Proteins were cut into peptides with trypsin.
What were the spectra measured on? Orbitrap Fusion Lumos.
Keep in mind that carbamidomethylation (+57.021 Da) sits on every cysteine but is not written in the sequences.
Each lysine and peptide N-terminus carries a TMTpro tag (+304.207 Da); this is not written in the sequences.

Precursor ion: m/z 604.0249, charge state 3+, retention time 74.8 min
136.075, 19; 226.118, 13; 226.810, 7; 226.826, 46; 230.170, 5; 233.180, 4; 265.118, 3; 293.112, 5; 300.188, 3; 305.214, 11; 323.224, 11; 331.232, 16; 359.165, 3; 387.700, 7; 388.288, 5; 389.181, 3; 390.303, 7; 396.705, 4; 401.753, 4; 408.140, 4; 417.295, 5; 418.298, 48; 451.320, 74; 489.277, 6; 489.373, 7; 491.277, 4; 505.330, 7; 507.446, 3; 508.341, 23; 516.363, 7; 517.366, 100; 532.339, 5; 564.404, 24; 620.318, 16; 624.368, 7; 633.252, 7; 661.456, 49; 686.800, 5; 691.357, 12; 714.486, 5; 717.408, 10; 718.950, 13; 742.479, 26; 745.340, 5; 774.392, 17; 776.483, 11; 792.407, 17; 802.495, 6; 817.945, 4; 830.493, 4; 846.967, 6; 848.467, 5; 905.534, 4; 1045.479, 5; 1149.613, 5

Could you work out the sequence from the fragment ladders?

Precursor m/z = 604.0249, charge = 3+, neutral mass = 1809.053 Da.

y ions read from the C-terminal end; the starting point is water plus a proton (19.018):
y1 451.320: +432.302 = K(+304.21)
y2 564.404: +113.084 = L/I
y3 661.456: +97.052 = P
y4 776.483: +115.027 = D
Last y ion to MH+: 1033.58 = a gap, left open

b series read N-terminus first; origin at a proton (1.007):
b1 418.298: +417.291 = L/I with the terminal +304.21
b2 517.366: +99.068 = V
b4 742.479: +225.113 = a gap, perhaps P + Q
b5 905.534: +163.055 = Y
b7 1149.613: +244.079 = a gap, perhaps D + E, or M(+15.99) + P
From the end of the b ladder to the whole peptide (MH+, less water): 642.44 = a gap, left open

Between the cleavages of b 905.534 and y 776.483, by the precursor mass: 129.05 = E

These singly charged ions give only part of the sequence: LV(225.113 Da)YEDPLK. Read L as L or I.

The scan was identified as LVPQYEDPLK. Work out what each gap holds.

- PQ: calculated 225.111, observed 225.113
Whole peptide: calculated 1809.053 Da, measured 1809.053.

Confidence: 99%
Peak assignments: 451.320 [y1]; 564.404 [y2]; 661.456 [y3]; 331.232 [y3²⁺]; 776.483 [y4]; 418.298 [b1]; 517.366 [b2]; 742.479 [b4]; 905.534 [b5]; 1149.613 [b7]; 390.303 [a1]; 489.373 [a2]; 714.486 [a4]; 226.118 [PQ internal]; 265.118 [YE-CO internal]; 293.112 [YE internal]; 389.181 [PQY internal]; 408.140 [YED internal]; 633.252 [PQYED internal]; 136.075 [imm(Y)]; 305.214 [cleaved tag]